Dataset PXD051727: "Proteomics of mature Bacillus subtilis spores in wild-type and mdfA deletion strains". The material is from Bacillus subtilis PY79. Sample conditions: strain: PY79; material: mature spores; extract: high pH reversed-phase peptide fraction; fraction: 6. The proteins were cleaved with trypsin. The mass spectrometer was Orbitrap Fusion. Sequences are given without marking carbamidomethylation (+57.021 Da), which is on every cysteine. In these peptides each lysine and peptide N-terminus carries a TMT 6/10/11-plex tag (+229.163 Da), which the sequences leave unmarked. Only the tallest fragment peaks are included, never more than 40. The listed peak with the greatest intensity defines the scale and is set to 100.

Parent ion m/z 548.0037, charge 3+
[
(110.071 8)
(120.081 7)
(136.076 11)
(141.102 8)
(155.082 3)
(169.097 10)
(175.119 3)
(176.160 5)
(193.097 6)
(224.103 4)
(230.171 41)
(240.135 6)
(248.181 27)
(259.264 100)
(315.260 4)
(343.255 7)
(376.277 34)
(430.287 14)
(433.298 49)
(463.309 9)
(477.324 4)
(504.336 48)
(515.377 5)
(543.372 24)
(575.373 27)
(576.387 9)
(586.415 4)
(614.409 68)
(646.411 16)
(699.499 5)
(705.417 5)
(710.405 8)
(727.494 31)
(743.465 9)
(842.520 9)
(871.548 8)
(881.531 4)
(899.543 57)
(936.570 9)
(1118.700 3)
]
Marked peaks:
y1 +K: 376.28
y2 +G: 433.30
y3 +A: 504.34
y4 +A: 575.37
y5 +A: 646.41
y6 +P: 743.47
b1 +L: 343.26
b2 +S: 430.29
b3 +I: 543.37
b4 +A: 614.41
b5 +I: 727.49
b6 +D: 842.52
b7 +G: 899.54
b7-H2O: 881.53
a1: 315.26
a3: 515.38
a4: 586.42
a5: 699.50
a7: 871.55
internal PA-CO: 141.10
internal GP: 155.08
internal PA: 169.10
internal PAA: 240.14
intact tag: 230.17
Match: LSIAIDGPAAAGK
Probability correct: 99%
Not ruled out: none close
PTMs: only the fixed ones
Elemental formula: C68[13C]8H130N16[15N]2O21
Calculated monoisotopic mass: 1640.9867 Da
Matched intensity: 69%
Species: Bacillus subtilis
Neutral mass: 1640.989 Da